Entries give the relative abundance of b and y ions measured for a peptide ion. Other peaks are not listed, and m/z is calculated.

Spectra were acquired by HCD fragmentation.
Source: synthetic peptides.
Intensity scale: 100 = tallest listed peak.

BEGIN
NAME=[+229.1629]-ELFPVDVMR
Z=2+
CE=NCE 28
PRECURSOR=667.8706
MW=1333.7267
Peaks
- [175.119,33] (y1)
- [306.159,3] (y2)
- [359.213,29] (b1)
- [405.228,100] (y3)
- [472.297,21] (b2)
- [619.365,42] (b3)
- [716.376,22] (y6)
- [815.486,7] (b5)
- [863.444,12] (y7)
- [930.513,65] (b6)
- [976.528,13] (y8)
- [1029.582,12] (b7)
- [1160.622,8] (b8)
END

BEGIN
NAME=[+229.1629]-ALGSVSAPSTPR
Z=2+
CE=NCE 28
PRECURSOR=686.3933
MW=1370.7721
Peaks
- [175.119,13] (y1)
- [272.172,31] (y2)
- [301.207,100] (b1)
- [373.219,7] (y3)
- [414.291,91] (b2)
- [471.313,26] (b3)
- [557.304,40] (y5)
- [558.345,26] (b4)
- [628.341,16] (y6)
- [657.413,41] (b5)
- [715.373,47] (y7)
- [744.445,30] (b6)
- [814.442,16] (y8)
- [815.482,63] (b7)
- [901.474,15] (y9)
- [958.495,56] (y10)
- [999.567,6] (b9)
- [1071.579,50] (y11)
- [1100.615,28] (b10)
END

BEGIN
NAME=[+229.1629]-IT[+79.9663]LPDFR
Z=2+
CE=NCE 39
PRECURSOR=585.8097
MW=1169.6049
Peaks
- [175.119,11] (y1)
- [322.187,100] (y2)
- [343.254,10] (b1)
- [524.268,1] (b2)
- [534.267,3] (y4)
- [637.352,1] (b3)
- [647.351,4] (y5)
- [849.432,2] (b5)
END

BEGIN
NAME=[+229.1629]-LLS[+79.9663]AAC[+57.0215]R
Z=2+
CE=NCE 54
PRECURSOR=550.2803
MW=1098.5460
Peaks
- [175.119,100] (y1)
- [335.150,10] (y2)
- [343.254,73] (b1)
- [406.187,8] (y3)
- [456.338,23] (b2)
- [477.224,7] (y4)
END

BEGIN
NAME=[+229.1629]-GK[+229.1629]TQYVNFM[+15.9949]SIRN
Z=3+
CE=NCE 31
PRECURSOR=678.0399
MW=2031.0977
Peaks
- [133.061,8] (y1)
- [289.162,5] (y2)
- [322.728,16] (b2++)
- [373.252,21] (b3++)
- [402.246,11] (y3)
- [437.282,82] (b4++)
- [489.278,14] (y4)
- [518.813,85] (b5++)
- [568.347,93] (b6++)
- [625.369,100] (b7++)
- [636.313,7] (y5)
- [698.903,59] (b8++)
- [772.421,20] (b9++)
- [783.382,11] (y6)
- [815.937,24] (b10++)
- [872.479,9] (b11++)
- [996.493,7] (y8)
END

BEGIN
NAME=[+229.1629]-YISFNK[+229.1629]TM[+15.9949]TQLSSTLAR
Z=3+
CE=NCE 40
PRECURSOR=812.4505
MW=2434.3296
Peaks
- [175.119,96] (y1)
- [246.156,11] (y2)
- [359.240,8] (y3)
- [393.234,100] (b1)
- [460.288,8] (y4)
- [506.318,50] (b2)
- [547.320,15] (y5)
- [593.350,41] (b3)
- [606.363,31] (b6++)
- [634.352,25] (y6)
- [656.887,23] (b7++)
- [730.405,7] (b8++)
- [740.418,23] (b4)
- [747.436,19] (y7)
- [780.928,9] (b9++)
- [791.445,90] (y12++)
- [844.958,8] (b10++)
- [854.461,35] (b5)
- [875.495,49] (y8)
- [901.500,4] (b11++)
- [976.542,27] (y9)
END

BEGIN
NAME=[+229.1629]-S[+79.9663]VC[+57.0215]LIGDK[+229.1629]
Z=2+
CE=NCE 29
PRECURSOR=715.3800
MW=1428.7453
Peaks
- [376.276,100] (y1)
- [397.169,33] (b1)
- [467.765,1] (y6++)
- [491.303,10] (y2)
- [496.237,5] (b2)
- [548.324,66] (y3)
- [656.268,8] (b3)
- [661.408,38] (y4)
- [769.352,14] (b4)
- [774.492,18] (y5)
- [882.436,18] (b5)
- [934.523,26] (y6)
- [939.457,3] (b6)
- [1033.591,20] (y7)
- [1054.484,20] (b7)
END

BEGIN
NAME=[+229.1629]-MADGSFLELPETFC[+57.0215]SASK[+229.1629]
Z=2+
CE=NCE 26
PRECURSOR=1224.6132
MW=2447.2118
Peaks
- [361.211,11] (b1)
- [376.276,12] (y1)
- [432.248,10] (b2)
- [463.308,13] (y2)
- [534.345,9] (y3)
- [547.275,100] (b3)
- [604.296,7] (b4)
- [621.377,8] (y4)
- [691.328,9] (b5)
- [781.408,14] (y5)
- [838.397,19] (b6)
- [928.476,9] (y6)
- [951.481,27] (b7)
- [1029.524,11] (y7)
- [1080.523,50] (b8)
- [1193.607,83] (b9)
- [1255.619,88] (y9)
- [1368.703,21] (y10)
- [1497.746,9] (y11)
- [1901.952,7] (y15)
END

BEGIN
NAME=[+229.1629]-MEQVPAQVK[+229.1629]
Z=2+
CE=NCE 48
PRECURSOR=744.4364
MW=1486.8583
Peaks
- [361.211,72] (b1)
- [376.276,41] (y1)
- [475.344,13] (y2)
- [490.253,100] (b2)
- [603.403,4] (y3)
- [618.312,54] (b3)
- [674.440,3] (y4)
- [717.380,8] (b4)
- [771.493,7] (y5)
END

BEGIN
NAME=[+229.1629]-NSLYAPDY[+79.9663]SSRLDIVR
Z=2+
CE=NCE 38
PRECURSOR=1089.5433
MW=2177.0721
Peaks
- [175.119,60] (y1)
- [274.187,11] (y2)
- [344.213,66] (b1)
- [387.271,81] (y3)
- [431.245,93] (b2)
- [502.298,15] (y4)
- [544.329,100] (b3)
- [594.792,3] (y9++)
- [615.382,14] (y5)
- [700.832,5] (y11++)
- [707.393,96] (b4)
- [771.484,3] (y6)
- [778.430,64] (b5)
- [782.356,2] (b11++)
- [817.882,2] (y13++)
- [838.898,2] (b12++)
- [858.516,2] (y7)
- [896.411,12] (b13++)
- [945.548,2] (y8)
- [952.953,2] (b14++)
- [990.509,25] (b7)
- [1002.487,8] (b15++)
- [1188.577,10] (y9)
- [1400.657,6] (y11)
- [1471.694,4] (y12)
- [1634.757,4] (y13)
- [1676.788,2] (b12)
- [1791.815,4] (b13)
END

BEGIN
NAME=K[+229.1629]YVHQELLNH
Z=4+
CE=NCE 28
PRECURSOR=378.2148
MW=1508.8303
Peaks
- [156.077,100] (y1)
- [192.106,4] (y3++)
- [270.120,17] (y2)
- [379.232,13] (b4++)
- [383.204,33] (y3)
- [384.865,5] (y9+++)
- [443.261,18] (b5++)
- [445.728,31] (y7++)
- [495.262,26] (y8++)
- [496.288,7] (y4)
- [507.782,52] (b6++)
- [521.328,11] (b2)
- [620.397,9] (b3)
- [753.389,12] (y6)
END

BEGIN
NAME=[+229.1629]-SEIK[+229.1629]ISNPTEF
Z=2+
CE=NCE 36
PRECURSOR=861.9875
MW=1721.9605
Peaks
- [166.086,2] (y1)
- [295.129,2] (y2)
- [317.202,7] (b1)
- [396.177,2] (y3)
- [446.245,26] (b2)
- [493.229,12] (y4)
- [515.339,19] (b5++)
- [558.855,29] (b6++)
- [559.329,17] (b3)
- [615.877,100] (b7++)
- [664.403,17] (b8++)
- [714.927,24] (b9++)
- [779.448,29] (b10++)
- [916.587,22] (b4)
- [1029.671,11] (b5)
- [1116.703,8] (b6)
- [1164.646,4] (y8)
- [1230.746,24] (b7)
- [1277.730,2] (y9)
END